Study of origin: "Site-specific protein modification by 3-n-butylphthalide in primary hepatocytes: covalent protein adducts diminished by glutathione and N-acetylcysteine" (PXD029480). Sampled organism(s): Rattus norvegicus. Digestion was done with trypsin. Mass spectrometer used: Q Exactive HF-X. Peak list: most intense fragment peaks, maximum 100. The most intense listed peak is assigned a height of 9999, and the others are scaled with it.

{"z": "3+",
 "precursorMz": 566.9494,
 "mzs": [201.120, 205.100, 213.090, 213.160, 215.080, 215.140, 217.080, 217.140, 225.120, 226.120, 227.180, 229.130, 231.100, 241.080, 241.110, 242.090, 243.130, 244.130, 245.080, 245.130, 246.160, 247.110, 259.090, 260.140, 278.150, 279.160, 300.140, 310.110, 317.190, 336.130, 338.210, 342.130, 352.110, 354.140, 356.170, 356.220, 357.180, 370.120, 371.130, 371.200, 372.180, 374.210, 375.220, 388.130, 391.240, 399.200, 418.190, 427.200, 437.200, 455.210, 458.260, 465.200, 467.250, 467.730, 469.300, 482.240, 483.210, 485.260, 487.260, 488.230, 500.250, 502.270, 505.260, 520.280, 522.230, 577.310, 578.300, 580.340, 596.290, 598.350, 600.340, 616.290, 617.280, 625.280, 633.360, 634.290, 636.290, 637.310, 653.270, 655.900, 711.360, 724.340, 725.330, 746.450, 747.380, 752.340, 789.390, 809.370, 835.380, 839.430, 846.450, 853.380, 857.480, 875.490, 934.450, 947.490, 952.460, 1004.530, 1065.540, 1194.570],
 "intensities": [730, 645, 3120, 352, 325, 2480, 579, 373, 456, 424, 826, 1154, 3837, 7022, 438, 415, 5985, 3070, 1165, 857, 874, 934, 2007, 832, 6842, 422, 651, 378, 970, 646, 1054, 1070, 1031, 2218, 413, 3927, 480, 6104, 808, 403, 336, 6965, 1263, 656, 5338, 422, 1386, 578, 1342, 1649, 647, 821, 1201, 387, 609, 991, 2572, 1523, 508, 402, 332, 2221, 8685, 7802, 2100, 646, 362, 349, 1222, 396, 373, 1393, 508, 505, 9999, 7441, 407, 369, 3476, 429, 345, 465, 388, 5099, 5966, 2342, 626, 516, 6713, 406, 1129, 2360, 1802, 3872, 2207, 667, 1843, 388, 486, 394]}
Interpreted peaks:
m/z 246.160: y2+
m/z 317.190: y3+
m/z 374.210: y4+
m/z 505.260: y5+
m/z 634.290: y6+
m/z 747.380: y7+
m/z 846.450: y8+
m/z 947.490: y9+
m/z 217.080: b2+
m/z 354.140: b3+
m/z 522.230: b5+
m/z 653.270: b6+
m/z 752.340: b7+
m/z 853.380: b8+
m/z 427.200: b8++
m/z 952.460: b9+
m/z 1065.540: b10+
m/z 1194.570: b11+
m/z 229.130: y2-NH3+
m/z 488.230: y5-NH3+
m/z 616.290: y6-H2O+
m/z 617.280: y6-NH3+
m/z 336.130: b3-H2O+
m/z 835.380: b8-H2O+
m/z 418.190: b8-H2O++
m/z 934.450: b9-H2O+
m/z 467.730: b9-H2O++
m/z 724.340: a7+
m/z 500.250: internal-PAMVT
Candidate: DTHPAMVTVLEMGAAR
Reliability: near certain, 99%
Modified residues: none
Chemical formula: C71H119N21O23S2
Theoretical neutral mass: 1697.8229 Da
Matched intensity: 35%
Cleavages seen: 12 of 15
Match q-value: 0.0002
Measured neutral mass: 1697.826 Da
Termini: one end was not made by the enzyme
Stretches of unproven order: D1-T2, P4-A5, A15-R16